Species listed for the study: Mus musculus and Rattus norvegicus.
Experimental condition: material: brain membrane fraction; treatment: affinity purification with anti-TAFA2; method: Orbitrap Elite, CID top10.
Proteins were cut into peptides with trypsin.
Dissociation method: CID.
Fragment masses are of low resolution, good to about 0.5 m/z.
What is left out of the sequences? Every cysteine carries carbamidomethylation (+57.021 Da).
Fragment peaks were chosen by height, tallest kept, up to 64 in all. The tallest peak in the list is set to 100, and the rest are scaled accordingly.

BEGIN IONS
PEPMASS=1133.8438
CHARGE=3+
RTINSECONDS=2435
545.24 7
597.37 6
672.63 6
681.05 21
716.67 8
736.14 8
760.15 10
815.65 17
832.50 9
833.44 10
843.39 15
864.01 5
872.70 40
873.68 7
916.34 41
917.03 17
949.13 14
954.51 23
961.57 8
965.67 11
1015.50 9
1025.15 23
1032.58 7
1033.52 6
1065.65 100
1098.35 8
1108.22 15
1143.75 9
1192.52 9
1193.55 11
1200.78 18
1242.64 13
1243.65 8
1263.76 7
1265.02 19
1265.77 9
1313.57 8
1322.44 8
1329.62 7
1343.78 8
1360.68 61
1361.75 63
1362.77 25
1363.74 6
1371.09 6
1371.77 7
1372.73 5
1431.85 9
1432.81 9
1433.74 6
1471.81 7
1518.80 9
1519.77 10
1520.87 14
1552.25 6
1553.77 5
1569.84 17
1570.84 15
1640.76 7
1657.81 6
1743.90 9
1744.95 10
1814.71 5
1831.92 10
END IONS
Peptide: SAFDSKESYSTLHIRDAQLEDSGTYFCAAE selected as M+1 (confidence 0.30) or TTNPGNQENESAAPGTSSSQTPSTTAPQSTPPEK (confidence 0.10)
Different peptides fit this precursor.
What each peak is (top candidate):
597.37	y5
760.15	y6
917.03	y16^2+
1098.35	y19^2+
1192.52	y21^2+
1015.50	b9
843.39	y7-18
1814.71	y16-18